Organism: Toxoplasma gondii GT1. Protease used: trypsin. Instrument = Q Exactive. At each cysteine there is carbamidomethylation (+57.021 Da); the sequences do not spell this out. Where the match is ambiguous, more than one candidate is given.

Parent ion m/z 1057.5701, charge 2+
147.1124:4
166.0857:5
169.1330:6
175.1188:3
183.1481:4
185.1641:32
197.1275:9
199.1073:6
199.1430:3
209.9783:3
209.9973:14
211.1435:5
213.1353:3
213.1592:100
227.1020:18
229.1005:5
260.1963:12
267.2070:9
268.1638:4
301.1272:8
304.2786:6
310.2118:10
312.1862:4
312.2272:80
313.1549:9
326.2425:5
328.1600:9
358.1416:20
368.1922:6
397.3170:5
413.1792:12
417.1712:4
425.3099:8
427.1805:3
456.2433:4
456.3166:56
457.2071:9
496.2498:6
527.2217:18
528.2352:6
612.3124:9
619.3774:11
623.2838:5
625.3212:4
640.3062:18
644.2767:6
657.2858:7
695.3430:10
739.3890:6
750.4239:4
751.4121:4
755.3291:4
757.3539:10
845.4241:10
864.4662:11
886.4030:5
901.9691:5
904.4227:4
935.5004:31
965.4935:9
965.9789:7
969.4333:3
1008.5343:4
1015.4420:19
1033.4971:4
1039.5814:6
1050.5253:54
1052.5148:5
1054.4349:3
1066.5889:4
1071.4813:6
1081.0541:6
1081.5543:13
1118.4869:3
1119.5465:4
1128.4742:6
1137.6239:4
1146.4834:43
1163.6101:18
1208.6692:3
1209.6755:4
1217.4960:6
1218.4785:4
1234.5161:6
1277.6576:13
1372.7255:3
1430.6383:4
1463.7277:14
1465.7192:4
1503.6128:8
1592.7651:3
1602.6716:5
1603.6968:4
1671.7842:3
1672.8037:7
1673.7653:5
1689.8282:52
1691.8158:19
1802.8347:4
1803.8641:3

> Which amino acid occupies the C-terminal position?
K (lysine).

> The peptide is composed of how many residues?
18 residues in total.

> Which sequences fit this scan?
LVVLPEWNIN[+0.9840]ANMYPVLK
Match confidence: 0.99

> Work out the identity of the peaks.
y1 147.1124 | int PV-28 169.1330 | int LP-28 183.1481 | a2 185.1641 | int PV 197.1275 | int PE-28 199.1073 | int VV 199.1430 | int LP 211.1435 | b2 213.1592 | int PE 227.1020 | y2 260.1963 | int WN 301.1272 | int VLP 310.2118 | b3 312.2272 | a4 397.3170 | int PEW 413.1792 | b4 425.3099 | y4 456.3166 | int PEWN 527.2217 | y5 619.3774 | int PEWNI 640.3062 | y6 750.4239 | int PEWNIN[+0.9840] 755.3291 | y14^2 845.4241 | y7 864.4662 | y15^2 901.9691 | y8 935.5004 | y9-17 1033.4971 | y9 1050.5253 | y10 1163.6101 | y11 1277.6576 | y12 1463.7277 | y13 1592.7651 | y14-17 1672.8037 | y14 1689.8282